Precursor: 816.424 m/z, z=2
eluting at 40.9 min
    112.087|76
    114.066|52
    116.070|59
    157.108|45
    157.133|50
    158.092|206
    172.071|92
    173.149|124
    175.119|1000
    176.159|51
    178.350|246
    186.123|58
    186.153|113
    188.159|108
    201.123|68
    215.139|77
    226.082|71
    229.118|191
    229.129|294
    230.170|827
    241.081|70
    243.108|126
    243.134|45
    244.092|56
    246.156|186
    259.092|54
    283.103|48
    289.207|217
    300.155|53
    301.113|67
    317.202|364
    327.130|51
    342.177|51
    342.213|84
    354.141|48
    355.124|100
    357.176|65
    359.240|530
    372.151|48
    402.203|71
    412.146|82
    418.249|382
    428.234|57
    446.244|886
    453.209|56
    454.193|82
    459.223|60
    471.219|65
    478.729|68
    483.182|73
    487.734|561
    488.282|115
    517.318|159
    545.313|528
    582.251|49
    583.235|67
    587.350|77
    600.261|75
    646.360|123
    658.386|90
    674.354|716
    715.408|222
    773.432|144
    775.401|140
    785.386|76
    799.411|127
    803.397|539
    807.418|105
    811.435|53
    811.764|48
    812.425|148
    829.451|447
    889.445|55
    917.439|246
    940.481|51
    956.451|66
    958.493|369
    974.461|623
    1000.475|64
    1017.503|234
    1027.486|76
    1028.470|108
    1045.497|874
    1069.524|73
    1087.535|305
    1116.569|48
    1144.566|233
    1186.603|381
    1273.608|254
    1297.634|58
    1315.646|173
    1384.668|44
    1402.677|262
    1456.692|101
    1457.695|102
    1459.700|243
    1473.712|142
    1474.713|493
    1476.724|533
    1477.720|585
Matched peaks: {"175.119": "y1", "246.156": "y2", "359.240": "y3", "488.282": "y4", "587.350": "y5", "658.386": "y6", "715.408": "y7", "829.451": "y8", "958.493": "y9", "1087.535": "y10", "1186.603": "y11", "1315.646": "y12", "317.202": "b1", "446.244": "b2", "545.313": "b3", "674.354": "b4", "803.397": "b5", "917.439": "b6", "974.461": "b7", "1045.497": "b8", "1144.566": "b9", "1273.608": "b10", "157.108": "y1-H2O", "158.092": "y1-NH3", "229.129": "y2-NH3", "342.213": "y3-NH3", "811.435": "y8-H2O", "812.425": "y8-NH3", "940.481": "y9-H2O", "1069.524": "y10-H2O", "1297.634": "y12-H2O", "428.234": "b2-H2O", "785.386": "b5-H2O", "956.451": "b7-H2O", "1027.486": "b8-H2O", "1028.470": "b8-NH3", "289.207": "a1", "418.249": "a2", "517.318": "a3", "646.360": "a4", "775.401": "a5", "889.445": "a6", "1017.503": "a8", "1116.569": "a9", "807.418": "prec-H2O^2", "172.071": "int(NG)", "201.123": "int(EV-CO)", "215.139": "int(EI-CO)", "226.082": "int(EN-H2O)", "229.118": "int(EV)", "241.081": "int(EE-H2O)", "243.108": "int(NGA)", "243.134": "int(EI)", "244.092": "int(EN)", "259.092": "int(EE)", "283.103": "int(ENG-H2O)", "300.155": "int(AVE)", "301.113": "int(ENG)", "342.177": "int(NGAV)", "357.176": "int(GAVE)", "372.151": "int(ENGA)", "112.087": "immonium R-NH3", "230.170": "cleaved tag"}
Candidate: [TMT6plex]-SEVEENGAVEIAR, probability 99%
Elemental formula: C65[13C]4H115N18[15N]O26 | Theoretical neutral mass: 1630.8365 Da | Bonds covered: 12 of 12 | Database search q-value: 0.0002 | Order taken from the database: none

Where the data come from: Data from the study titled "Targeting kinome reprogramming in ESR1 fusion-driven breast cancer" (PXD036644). Species listed for the study: Homo sapiens and Mus musculus. Proteins were cut into peptides with trypsin. Acquisition details: instrument LTQ Orbitrap, fragmentation HCD.